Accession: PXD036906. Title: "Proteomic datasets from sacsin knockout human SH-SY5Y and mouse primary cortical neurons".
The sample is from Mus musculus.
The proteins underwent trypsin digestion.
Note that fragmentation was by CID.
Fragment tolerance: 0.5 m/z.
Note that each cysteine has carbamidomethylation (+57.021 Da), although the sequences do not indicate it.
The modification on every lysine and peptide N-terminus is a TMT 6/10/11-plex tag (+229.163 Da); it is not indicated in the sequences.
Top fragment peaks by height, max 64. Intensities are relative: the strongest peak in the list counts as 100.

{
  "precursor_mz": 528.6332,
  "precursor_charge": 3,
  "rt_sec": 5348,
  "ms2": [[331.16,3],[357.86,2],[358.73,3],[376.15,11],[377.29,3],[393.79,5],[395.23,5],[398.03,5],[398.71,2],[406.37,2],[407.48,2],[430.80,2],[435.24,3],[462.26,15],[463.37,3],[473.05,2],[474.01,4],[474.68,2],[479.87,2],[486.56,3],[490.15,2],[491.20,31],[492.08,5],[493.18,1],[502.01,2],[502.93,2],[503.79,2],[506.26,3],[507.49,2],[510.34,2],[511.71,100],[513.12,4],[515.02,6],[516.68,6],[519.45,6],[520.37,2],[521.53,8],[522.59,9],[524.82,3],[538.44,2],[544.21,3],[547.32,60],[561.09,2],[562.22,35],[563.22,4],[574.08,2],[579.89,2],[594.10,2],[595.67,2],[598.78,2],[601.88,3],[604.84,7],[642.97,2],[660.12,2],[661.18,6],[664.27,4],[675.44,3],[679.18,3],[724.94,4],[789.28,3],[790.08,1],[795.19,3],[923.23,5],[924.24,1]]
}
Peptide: YLSAMQVADK
Reliability: 0.99
Modified residues: only the fixed ones | Cleavages seen: 7 of 9 | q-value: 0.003 | Species: Mus musculus | Neutral mass: 1582.878 Da | Residues whose order the peaks leave open: Y1-L2, S3-A4
Ion assignments: y1 (376.15) | y2 (491.20) | y3 (562.22) | y5 (789.28) | y5++ (395.23) | b2 (506.26) | b4 (664.27) | b6++ (462.26) | b7++ (511.71) | b8++ (547.32) | y3-H2O (544.21) | precursor-H2O+++ (522.59) | y1 iso1 (377.29) | y2 iso1 (492.08) | y3 iso1 (563.22)